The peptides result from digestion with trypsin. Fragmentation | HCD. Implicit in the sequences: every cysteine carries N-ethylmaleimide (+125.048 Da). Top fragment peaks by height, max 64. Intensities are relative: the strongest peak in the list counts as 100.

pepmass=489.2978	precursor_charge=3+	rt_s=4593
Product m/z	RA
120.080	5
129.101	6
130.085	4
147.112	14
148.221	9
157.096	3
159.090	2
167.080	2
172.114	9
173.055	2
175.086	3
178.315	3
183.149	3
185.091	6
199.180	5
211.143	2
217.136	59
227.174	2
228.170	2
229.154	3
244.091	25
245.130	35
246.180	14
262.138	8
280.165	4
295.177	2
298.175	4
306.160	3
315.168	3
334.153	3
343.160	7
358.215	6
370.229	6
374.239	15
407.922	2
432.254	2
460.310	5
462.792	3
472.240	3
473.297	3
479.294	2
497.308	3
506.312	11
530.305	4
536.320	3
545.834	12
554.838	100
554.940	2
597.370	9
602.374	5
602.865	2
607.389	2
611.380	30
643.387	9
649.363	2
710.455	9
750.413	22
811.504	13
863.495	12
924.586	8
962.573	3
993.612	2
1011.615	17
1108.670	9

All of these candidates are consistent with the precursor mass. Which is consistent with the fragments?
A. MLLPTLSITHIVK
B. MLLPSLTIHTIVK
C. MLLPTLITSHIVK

B

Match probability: 0.99
Fragment annotation: y1 147.112, y2 246.180, y4 460.310, y5 597.370, y6 710.455, y7 811.504, y8 924.586, y8(2+) 462.792, y9 1011.615, y9(2+) 506.312, y10 1108.670, y10(2+) 554.838, y10(3+) 370.229, y11(2+) 611.380, y11(3+) 407.922, b2 245.130, b3 358.215, y1-H2O 129.101, y1-NH3 130.085, y2-H2O 228.170, y2-NH3 229.154, y9-H2O 993.612, y9-H2O(2+) 497.308, y10-H2O(2+) 545.834, y11-H2O(2+) 602.374, y11-NH3(2+) 602.865, a2 217.136, internal PS-CO 157.096, internal PS-H2O 167.080, internal LP-CO 183.149, internal PS 185.091, internal LL-CO 199.180, internal LP 211.143, internal LL 227.174, internal LPS-H2O 280.165, internal LPS 298.175, internal PSLTIH 649.363